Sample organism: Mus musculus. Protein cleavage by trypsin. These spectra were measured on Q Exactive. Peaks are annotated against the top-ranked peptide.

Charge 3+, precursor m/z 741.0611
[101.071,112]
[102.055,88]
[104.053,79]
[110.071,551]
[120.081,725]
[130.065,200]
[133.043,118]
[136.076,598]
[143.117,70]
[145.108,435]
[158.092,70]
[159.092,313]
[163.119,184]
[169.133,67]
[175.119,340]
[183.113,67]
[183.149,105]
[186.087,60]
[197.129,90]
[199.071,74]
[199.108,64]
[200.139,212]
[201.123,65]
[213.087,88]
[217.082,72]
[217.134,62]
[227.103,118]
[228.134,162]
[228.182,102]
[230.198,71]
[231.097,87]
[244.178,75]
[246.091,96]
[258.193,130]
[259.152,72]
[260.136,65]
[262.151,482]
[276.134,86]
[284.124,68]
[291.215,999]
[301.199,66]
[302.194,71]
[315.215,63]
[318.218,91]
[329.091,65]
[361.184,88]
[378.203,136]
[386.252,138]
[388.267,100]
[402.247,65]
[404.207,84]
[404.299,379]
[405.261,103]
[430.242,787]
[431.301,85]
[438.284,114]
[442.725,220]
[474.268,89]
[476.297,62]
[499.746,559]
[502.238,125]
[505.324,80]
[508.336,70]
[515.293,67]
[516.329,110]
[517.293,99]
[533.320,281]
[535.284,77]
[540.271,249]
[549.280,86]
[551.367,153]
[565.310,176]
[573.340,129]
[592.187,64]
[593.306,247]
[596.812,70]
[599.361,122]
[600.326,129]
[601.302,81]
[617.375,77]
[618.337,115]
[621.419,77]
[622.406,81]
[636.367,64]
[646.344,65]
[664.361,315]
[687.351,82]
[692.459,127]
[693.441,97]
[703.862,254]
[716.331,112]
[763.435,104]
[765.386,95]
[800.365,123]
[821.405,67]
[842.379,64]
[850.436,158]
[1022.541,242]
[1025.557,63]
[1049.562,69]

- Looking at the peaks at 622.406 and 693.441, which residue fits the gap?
  Delta = 71.035; match: alanine (A) (residue mass 71.037).

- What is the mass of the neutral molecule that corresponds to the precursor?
  Applying (m/z − 1.00728) × 3 yields 2220.161 Da.

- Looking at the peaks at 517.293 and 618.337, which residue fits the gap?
  Here the gap is 101.044, a match for threonine (T) with its residue mass of 101.048.

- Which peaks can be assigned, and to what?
  291.215 is y(1), 404.299 is y(2), 551.367 is y(3), 622.406 is y(4), 693.441 is y(5), 1025.557 is y(8), 404.207 is b(3), 517.293 is b(4), 618.337 is b(5), 378.203 is b(6)++, 442.725 is b(7)++, 499.746 is b(8)++, 549.280 is b(9)++, 600.326 is b(5)-H2O, 540.271 is b(9)-H2O++, 102.055 is immonium E, 104.053 is immonium M, 110.071 is immonium H, 120.081 is immonium F, 145.108 is cleaved tag

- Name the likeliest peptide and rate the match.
  (+144.10)-GAMLTHENVVSNMAAFLK(+144.10) 99%

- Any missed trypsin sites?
  No missed cleavages.

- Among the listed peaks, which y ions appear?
  y1, y2, y3, y4, y5 and y8.

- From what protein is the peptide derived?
  Long-chain-fatty-acid--CoA ligase 5 (Acsl5, Q8JZR0), residues 270 to 287.

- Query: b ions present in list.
  b3, b4, b5, b6, b7, b8 and b9.